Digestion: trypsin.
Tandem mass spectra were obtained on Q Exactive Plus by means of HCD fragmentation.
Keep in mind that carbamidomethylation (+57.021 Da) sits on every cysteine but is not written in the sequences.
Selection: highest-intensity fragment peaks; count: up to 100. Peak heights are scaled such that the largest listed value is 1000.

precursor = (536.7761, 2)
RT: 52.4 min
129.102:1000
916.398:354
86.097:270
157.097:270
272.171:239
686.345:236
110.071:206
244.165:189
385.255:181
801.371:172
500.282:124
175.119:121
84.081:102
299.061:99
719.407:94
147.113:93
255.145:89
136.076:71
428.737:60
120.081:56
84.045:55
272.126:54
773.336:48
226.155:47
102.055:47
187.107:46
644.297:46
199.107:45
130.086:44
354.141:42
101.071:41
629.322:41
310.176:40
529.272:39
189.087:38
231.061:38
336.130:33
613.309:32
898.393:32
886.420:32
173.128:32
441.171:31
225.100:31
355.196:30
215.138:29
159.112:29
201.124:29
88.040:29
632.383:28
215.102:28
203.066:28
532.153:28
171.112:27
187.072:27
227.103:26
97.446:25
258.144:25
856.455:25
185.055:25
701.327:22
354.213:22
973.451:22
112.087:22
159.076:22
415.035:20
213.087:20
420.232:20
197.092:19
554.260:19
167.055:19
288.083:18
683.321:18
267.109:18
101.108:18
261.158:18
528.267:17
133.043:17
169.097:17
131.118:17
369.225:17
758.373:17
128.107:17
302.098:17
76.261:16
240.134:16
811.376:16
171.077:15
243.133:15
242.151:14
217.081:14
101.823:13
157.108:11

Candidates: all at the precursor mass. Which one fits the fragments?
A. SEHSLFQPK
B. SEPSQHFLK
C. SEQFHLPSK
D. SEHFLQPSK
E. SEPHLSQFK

A - SEHSLFQPK. Ion matches (b and y): 11 for A, 4 for B, 4 for C, 6 for D and 4 for E.

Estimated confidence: 0.99
Peak annotations: 84.05 (imm. E-H2O); 84.08 (imm. K-NH3); 86.10 (imm. L/I); 101.07 (imm. Q); 101.11 (imm. K); 102.06 (imm. E); 110.07 (imm. H); 120.08 (imm. F); 129.10 (y1-H2O); 130.09 (y1-NH3); 147.11 (y1); 189.09 (a2); 217.08 (b2); 226.16 (y2-H2O); 244.17 (y2); 336.13 (b3-H2O); 354.14 (b3); 354.21 (y3-H2O); 355.20 (y3-NH3); 420.23 (y7-NH3^2); 428.74 (y7^2); 441.17 (b4); 528.27 (precursor-NH3^2); 554.26 (b5); 632.38 (y5); 683.32 (b6-H2O); 701.33 (b6); 719.41 (y6); 811.38 (b7-H2O); 856.46 (y7)
Another precursor seems to contribute: GVDDGEDIPR/2 at m/z 536.75, with 157.10 (b2); 175.12 (y1); 272.13 (b3); 272.17 (y2); 385.26 (y3); 500.28 (y4); 629.32 (y5); 686.35 (y6); 801.37 (y7); 916.40 (y8)